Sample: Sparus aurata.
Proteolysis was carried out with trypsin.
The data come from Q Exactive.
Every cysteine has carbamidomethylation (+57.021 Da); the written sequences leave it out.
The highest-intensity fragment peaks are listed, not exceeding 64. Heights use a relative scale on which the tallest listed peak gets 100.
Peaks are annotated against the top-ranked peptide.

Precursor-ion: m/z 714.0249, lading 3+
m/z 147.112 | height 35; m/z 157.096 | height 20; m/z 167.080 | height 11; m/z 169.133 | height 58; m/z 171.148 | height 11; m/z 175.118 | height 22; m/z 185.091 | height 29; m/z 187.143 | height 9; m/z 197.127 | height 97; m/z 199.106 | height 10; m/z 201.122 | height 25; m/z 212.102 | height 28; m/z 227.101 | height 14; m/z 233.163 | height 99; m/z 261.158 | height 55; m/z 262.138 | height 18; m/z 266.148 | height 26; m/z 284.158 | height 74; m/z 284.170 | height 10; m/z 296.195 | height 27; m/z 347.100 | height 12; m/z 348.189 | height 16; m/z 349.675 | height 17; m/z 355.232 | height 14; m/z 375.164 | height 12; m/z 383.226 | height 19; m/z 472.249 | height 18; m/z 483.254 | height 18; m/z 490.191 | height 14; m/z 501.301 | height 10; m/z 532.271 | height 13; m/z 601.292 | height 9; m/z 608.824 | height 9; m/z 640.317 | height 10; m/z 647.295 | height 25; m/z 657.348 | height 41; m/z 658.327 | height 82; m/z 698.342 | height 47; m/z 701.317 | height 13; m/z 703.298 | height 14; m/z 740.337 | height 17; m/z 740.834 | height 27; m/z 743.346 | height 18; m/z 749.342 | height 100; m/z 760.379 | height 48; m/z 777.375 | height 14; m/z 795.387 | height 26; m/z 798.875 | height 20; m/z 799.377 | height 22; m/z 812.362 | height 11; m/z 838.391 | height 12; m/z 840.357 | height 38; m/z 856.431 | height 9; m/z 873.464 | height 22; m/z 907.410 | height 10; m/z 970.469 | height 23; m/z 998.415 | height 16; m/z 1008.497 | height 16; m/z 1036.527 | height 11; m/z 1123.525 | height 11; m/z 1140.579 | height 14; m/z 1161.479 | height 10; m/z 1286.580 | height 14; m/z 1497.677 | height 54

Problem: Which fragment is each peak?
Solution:
y1 +K	147.112
y2 +H	284.170
y5 +PNY	658.327
y6 +H	795.387
y8 +NV	1008.497
y9 +D	1123.525
y10 +Y	1286.580
y12 +PN	1497.677
y12^2	749.342
y13^2 +V	798.875
b2 +FL	261.158
b3 +S	348.189
y12-18^2	740.337
y12-17^2	740.834
a2	233.163
internal SPV-18	266.148
internal SPV	284.158
internal PVV	296.195
internal PNY	375.164
internal SPVV	383.226
internal PNYD	490.191
internal PNYDNV	703.298
y13^2 13C	799.377

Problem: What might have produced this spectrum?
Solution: FLSPVVPNYDNVHPNYHK
Probability correct: 99%

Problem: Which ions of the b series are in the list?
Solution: b2 and b3.

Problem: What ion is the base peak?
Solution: Peak at m/z 749.342, assigned y12^2: the last 12 residues (PNYDNVHPNYHK), charge 2+.